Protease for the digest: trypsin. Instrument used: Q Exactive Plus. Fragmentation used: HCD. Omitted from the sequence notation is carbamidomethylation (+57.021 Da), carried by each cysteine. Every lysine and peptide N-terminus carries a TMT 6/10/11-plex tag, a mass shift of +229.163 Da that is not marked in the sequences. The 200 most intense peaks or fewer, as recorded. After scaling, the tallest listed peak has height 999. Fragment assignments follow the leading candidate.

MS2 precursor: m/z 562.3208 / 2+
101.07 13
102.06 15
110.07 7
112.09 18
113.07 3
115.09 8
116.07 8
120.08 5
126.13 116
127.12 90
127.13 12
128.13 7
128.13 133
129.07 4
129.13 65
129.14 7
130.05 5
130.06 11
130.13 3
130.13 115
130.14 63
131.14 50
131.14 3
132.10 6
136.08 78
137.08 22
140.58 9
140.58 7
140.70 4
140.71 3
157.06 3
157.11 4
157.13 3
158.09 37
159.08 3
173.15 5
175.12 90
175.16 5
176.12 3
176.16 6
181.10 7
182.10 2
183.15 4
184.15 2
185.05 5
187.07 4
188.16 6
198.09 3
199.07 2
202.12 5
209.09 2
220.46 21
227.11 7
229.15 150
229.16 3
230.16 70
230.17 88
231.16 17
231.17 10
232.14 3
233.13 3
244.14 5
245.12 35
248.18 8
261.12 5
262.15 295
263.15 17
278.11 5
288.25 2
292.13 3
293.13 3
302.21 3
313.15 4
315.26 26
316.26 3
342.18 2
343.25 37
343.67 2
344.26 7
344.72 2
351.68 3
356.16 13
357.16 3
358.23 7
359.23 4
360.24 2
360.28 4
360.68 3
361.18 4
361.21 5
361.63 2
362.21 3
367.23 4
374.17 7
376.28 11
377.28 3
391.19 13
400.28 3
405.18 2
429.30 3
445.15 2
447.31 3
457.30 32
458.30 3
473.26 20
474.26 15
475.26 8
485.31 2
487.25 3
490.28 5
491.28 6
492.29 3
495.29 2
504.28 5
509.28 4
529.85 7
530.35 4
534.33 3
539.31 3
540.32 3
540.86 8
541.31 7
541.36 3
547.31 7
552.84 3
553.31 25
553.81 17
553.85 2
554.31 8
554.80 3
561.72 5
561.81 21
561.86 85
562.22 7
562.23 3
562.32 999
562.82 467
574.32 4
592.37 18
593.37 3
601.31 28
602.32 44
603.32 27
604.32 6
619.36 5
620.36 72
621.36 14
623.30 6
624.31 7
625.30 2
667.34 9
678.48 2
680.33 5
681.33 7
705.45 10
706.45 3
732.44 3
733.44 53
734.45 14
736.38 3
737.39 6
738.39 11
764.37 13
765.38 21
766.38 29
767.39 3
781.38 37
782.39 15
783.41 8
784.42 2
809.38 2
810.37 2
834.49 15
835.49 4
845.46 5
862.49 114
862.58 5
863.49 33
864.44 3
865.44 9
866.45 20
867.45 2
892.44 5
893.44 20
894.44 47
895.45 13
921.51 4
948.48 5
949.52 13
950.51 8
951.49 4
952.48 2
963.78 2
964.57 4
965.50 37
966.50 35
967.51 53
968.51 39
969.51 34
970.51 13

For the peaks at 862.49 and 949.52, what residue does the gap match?
Gap 87.03: serine (S), residue mass 87.03.

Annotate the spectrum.
175.12 = y1 | 262.15 = y2 | 391.19 = y3 | 504.28 = y4 | 667.34 = y5 | 781.38 = y6 | 343.25 = b1 | 457.30 = b2 | 620.36 = b3 | 733.44 = b4 | 862.49 = b5 | 949.52 = b6 | 157.11 = y1-H2O | 158.09 = y1-NH3 | 244.14 = y2-H2O | 245.12 = y2-NH3 | 374.17 = y3-NH3 | 487.25 = y4-NH3 | 845.46 = b5-NH3 | 315.26 = a1 | 429.30 = a2 | 592.37 = a3 | 705.45 = a4 | 834.49 = a5 | 553.31 = precursor-H2O^2 | 553.81 = precursor-NH3^2 | 562.32 = precursor^2 | 278.11 = int(NY) | 102.06 = imm(E) | 112.09 = imm(R-NH3) | 136.08 = imm(Y) | 230.17 = intact tag | 126.13 = reporter ion | 127.12 = reporter ion | 127.13 = reporter ion | 128.13 = reporter ion | 128.13 = reporter ion | 129.13 = reporter ion | 129.14 = reporter ion | 130.13 = reporter ion | 130.13 = reporter ion | 130.14 = reporter ion | 131.14 = reporter ion | 131.14 = reporter ion | 137.08 = imm(Y) M+1 | 176.12 = y1 M+1 | 231.17 = intact tag M+1 | 263.15 = y2 M+1 | 316.26 = a1 M+1 | 344.26 = b1 M+1 | 458.30 = b2 M+1 | 554.31 = precursor-NH3^2 M+1 | 554.80 = precursor-NH3^2 M+2 | 562.82 = precursor^2 M+1 | 593.37 = a3 M+1 | 621.36 = b3 M+1 | 706.45 = a4 M+1 | 734.45 = b4 M+1 | 782.39 = y6 M+1 | 835.49 = a5 M+1 | 863.49 = b5 M+1

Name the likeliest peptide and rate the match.
INYIESR
ID confidence: firm, 99%

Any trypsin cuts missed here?
No, none.